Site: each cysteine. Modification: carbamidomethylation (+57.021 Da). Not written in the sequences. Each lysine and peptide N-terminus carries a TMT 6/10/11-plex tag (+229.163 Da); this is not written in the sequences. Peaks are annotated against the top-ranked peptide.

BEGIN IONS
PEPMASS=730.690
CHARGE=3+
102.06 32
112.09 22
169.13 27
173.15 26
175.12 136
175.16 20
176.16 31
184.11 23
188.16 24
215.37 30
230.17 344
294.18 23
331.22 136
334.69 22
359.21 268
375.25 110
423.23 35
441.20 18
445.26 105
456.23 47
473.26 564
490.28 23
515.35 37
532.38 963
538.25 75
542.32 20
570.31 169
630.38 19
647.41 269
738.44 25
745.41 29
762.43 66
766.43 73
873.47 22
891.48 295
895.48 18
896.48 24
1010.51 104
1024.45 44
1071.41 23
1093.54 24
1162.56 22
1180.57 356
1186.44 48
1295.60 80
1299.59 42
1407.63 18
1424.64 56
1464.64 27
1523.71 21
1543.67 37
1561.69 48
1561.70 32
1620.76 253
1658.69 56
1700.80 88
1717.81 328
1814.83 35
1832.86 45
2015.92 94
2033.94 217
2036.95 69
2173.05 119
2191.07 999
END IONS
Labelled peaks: y1 +R at 175.12, y2 +K at 532.38, y3 +D at 647.41, y4 +D at 762.43, y5 +E at 891.48, y7 +SD at 1093.54, y8 +S at 1180.57, y9 +D at 1295.60, y10 +E at 1424.64, y11 +V at 1523.71, y12 +P at 1620.76, y13 +P at 1717.81, b1 +E at 359.21, b2 +N at 473.26, b3 +P at 570.31, b5 +PV at 766.43, b6 +E at 895.48, b7 +D at 1010.51, b10 +SSD at 1299.59, b12 +ED at 1543.67, b13 +D at 1658.69, y2-NH3 at 515.35, y3-NH3 at 630.38, y4-NH3 at 745.41, y5-H2O at 873.47, y8-H2O at 1162.56, y13-NH3 at 1700.80, y14-NH3 at 1814.83, b2-NH3 at 456.23, a1 at 331.22, a2 at 445.26, a3 at 542.32, a5 at 738.44, internal PPV at 294.18, internal PPVE at 423.23, internal PVED at 441.20, internal PPVED at 538.25, imm. E at 102.06, imm. R-NH3 at 112.09, cleaved tag at 230.17
First choice: ENPPVEDSSDEDDKR
Confidence: 99%
Next best: none found
Mods: only the fixed ones
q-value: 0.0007
From protein: Dolichyl-diphosphooligosaccharide--protein glycosyltransferase subunit STT3B (STT3B, Q8TCJ2)
Position in protein: 491-505
Species: Homo sapiens
Stretches of unproven order: S9-D10

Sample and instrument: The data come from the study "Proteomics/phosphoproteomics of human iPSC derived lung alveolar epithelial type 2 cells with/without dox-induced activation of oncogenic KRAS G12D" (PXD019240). The sample is from Homo sapiens. Experimental condition: strain: iPSC line with NKX2-1 GFP and SFTPC tdTomato reporters; material: iPSC-derived alveolar epithelial type 2 cells; genotype: doxycycline-inducible KRAS G12D in AAVS1; extract: whole proteome; tmt mix: doxycycline vs vehicle. Cleavage enzyme: trypsin. Instrument for these spectra: Q Exactive HF-X. Where isotope peaks gave a fragment's charge, it was converted to its singly charged m/z.